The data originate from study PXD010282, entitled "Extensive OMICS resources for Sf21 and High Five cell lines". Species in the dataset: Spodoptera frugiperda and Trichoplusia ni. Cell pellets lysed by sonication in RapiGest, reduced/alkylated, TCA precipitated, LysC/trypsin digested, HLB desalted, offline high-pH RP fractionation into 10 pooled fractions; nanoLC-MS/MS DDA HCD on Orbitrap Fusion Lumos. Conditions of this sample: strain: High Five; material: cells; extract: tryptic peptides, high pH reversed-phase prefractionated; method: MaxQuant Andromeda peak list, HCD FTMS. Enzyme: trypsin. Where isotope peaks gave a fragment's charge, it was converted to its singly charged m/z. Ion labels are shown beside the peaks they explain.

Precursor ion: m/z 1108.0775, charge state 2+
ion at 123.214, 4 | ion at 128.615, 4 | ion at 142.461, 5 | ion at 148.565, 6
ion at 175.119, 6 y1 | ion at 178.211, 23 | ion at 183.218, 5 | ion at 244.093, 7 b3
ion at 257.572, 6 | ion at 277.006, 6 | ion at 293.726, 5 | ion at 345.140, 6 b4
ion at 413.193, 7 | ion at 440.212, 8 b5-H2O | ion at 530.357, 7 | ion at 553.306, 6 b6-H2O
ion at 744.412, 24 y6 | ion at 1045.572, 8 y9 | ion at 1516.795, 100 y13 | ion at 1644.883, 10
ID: GDATILQPTC[Carbamidomethyl]ITTVPLIMDR, 0.90
Mods: carbamidomethylation on C10 | Elemental formula: C95H163N25O31S2 | Calculated mass: 2214.1388 Da | Residues whose order the peaks leave open: G1-A3, I5-Q7, P8-I11, T12-V14, P15-D19